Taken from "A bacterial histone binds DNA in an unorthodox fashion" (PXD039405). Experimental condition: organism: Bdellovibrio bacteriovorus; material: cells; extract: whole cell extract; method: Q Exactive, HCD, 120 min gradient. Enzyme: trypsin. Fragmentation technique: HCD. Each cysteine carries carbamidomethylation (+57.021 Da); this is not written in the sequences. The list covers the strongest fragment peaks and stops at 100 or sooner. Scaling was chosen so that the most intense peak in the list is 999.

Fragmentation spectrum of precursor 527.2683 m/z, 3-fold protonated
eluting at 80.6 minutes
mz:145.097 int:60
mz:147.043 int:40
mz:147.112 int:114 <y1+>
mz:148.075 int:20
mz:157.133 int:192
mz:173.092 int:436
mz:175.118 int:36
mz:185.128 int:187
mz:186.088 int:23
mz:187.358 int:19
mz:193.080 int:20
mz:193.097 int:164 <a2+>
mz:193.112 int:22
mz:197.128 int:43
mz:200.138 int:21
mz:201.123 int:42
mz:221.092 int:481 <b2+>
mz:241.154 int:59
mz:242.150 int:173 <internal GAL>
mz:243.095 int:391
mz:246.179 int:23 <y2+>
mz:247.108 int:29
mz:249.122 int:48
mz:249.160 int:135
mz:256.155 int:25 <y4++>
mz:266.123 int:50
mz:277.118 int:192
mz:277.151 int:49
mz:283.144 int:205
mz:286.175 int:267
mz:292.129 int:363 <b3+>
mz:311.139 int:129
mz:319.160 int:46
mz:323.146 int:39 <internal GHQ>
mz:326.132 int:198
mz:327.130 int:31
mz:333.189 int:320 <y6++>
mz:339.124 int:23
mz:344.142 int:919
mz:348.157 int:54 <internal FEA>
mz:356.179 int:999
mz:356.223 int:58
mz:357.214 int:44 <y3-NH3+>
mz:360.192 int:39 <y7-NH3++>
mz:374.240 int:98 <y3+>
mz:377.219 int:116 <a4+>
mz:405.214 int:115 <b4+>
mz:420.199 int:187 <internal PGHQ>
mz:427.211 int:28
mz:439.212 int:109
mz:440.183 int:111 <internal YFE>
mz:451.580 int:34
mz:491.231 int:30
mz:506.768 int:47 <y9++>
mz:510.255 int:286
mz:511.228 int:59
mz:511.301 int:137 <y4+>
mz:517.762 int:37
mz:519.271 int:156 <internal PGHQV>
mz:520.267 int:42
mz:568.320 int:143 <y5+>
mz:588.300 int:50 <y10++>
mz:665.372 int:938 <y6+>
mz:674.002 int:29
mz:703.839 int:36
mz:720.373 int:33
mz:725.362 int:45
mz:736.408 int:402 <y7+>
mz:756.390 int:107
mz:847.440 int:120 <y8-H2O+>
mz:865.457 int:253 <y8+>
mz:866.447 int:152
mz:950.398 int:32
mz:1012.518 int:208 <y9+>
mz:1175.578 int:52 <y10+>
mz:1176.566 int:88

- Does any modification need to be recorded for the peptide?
  No, there is none to report.

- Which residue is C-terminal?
  Lysine, symbol K.

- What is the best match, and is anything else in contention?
  YGALYFEAPGHQVK (secure)

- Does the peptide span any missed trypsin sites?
  There are none.

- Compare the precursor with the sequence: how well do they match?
  The error is 0.0 ppm relative to the theoretical m/z of 527.2683.

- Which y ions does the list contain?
  y1, y2, y3, y4, y5, y6, y7, y8, y9 and y10.

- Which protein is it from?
  Homoserine kinase (thrB, Q6MLG6, Bdellovibrio bacteriovorus), residues 105 to 118.